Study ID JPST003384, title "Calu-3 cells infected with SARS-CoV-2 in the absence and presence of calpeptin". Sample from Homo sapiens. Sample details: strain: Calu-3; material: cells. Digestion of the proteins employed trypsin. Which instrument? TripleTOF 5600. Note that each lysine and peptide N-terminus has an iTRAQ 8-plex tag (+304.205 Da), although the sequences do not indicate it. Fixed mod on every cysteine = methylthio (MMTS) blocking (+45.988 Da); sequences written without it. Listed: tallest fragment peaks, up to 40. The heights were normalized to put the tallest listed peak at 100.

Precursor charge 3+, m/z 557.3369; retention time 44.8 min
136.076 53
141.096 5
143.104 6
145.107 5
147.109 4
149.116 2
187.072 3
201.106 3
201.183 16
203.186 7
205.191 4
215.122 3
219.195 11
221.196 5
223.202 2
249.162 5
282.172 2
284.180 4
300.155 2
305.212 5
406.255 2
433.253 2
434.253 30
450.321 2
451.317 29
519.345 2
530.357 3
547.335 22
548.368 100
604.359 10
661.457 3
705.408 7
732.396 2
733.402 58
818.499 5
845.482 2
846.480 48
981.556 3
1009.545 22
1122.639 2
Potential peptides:
1. EIGELYLPK (confidence 0.99)
Mods: only the fixed ones | Calculated monoisotopic mass: 1668.9912 Da | Mass error: -1.4 ppm | Intensity explained: 81% | Cleavages seen: 8 of 8 | Protein: Alpha-1-antichymotrypsin (SERPINA3, P01011) | Location: 307-315 | Observed mass: 1668.989 Da
Identified fragments: 451.317 [y1], 548.368 [y2], 661.457 [y3], 434.253 [b1], 547.335 [b2], 604.359 [b3], 733.402 [b4], 846.480 [b5], 1009.545 [b6], 1122.639 [b7], 530.357 [y2-H2O], 406.255 [a1], 519.345 [a2], 705.408 [a4], 981.556 [a6], 187.072 [int(GE)], 300.155 [int(IGE)], 136.076 [immonium Y], 305.212 [cleaved tag]